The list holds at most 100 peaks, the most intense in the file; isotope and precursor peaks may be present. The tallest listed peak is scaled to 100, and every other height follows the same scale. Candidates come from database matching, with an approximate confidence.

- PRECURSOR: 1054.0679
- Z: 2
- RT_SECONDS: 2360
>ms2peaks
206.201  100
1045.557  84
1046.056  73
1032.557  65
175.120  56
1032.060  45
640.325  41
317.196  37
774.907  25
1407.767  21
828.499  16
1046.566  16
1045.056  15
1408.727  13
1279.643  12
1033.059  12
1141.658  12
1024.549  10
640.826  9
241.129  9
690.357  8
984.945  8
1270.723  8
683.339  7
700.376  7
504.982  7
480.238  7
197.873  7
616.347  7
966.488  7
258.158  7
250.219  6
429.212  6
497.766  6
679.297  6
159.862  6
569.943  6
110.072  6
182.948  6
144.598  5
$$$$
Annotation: y1+ at 175.120; y3+ at 317.196; y6+ at 616.347; y8+ at 828.499; y11+ at 1141.658; y12+ at 1270.723; y13+ at 1407.767; b2+ at 258.158; b6+ at 700.376; b8+ at 966.488; b11+ at 1279.643; b11++ at 640.325; b14++ at 774.907; y4-NH3+ at 429.212; b2-NH3+ at 241.129; parent-H2O++ at 1045.056; parent-NH3++ at 1045.557; immonium H at 110.072; b11++ isotope at 640.826; parent-NH3++ isotope at 1046.056; parent-NH3++ 2nd isotope at 1046.566
Call: TRTNNIHEIAEVLGIEAAR (confidence 99%)
Chemical formula: C89H151N29O30; Calculated mass: 2106.1182 Da; From protein: DNA-directed RNA polymerase subunit Rpo1C (rpo1C, Q8U0M5); Residues: 266-284; Protein's organism: Pyrococcus furiosus

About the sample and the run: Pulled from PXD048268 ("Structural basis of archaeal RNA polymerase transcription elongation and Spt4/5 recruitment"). Organism of origin: Pyrococcus furiosus. Sample details: material: His-tag affinity eluate from cell lysate; genotype: His-tagged rpoD (RNA polymerase subunit D); treatment: pulldown bait: His-tagged RNA polymerase; time: 12 hours growth; medium: half-strength SME with yeast extract, peptone, pyruvate; setting: 95 °C, anaerobic. Proteolysis was carried out with trypsin. Mass spectrometer: Q Exactive HF.